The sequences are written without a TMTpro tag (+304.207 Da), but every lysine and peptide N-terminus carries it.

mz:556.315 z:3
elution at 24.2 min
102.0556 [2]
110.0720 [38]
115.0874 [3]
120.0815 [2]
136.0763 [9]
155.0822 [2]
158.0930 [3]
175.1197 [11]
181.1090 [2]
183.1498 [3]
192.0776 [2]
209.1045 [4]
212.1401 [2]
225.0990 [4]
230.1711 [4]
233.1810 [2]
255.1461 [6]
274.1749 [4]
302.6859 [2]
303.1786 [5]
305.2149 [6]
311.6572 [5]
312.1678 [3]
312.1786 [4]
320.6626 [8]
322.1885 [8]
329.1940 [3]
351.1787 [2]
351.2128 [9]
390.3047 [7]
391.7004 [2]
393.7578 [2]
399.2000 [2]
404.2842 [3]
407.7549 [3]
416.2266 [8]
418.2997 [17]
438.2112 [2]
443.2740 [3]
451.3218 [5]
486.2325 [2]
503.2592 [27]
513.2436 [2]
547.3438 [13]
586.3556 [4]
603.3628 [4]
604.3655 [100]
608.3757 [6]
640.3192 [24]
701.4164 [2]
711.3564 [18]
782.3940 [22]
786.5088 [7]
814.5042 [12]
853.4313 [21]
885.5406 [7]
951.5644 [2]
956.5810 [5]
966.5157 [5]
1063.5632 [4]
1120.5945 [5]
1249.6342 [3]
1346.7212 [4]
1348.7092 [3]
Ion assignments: {"y1+": 175.1197, "y3+": 329.1940, "y4+": 416.2266, "y5+": 503.2592, "y6+": 640.3192, "y6++": 320.6626, "y7+": 711.3564, "y8+": 782.3940, "y8++": 391.7004, "y9+": 853.4313, "y10+": 966.5157, "y11+": 1063.5632, "y12+": 1120.5945, "y13+": 1249.6342, "b1+": 418.2997, "b2+": 547.3438, "b3+": 604.3655, "b4+": 701.4164, "b5+": 814.5042, "b6+": 885.5406, "b7+": 956.5810, "y1-NH3+": 158.0930, "y2-NH3+": 255.1461, "y3-NH3+": 312.1678, "y4-NH3+": 399.2000, "y5-NH3+": 486.2325, "y6-H2O++": 311.6572, "b3-H2O+": 586.3556, "a1+": 390.3047, "a5+": 786.5088, "GP internal": 155.0822, "AH-CO internal": 181.1090, "AH internal": 209.1045, "HS internal": 225.0990, "AAAH internal": 351.1787, "immonium E": 102.0556, "immonium H": 110.0720, "intact tag": 305.2149}
Possible peptides:
#1 LEGPLAAAHSSGPR (0.99)
Elemental formula: C66[13C]7H120N20[15N]2O22
Calculated mass: 1665.9123 Da
Share of listed intensity explained: 81%
Cleavages seen: 12 of 13
Organism: Mus musculus
Measured neutral mass: 1665.923 Da

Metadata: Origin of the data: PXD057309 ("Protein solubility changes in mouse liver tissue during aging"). The sample derives from Mus musculus. Protein cleavage by trypsin. Mass spectrometer Orbitrap Exploris 480, fragmentation HCD.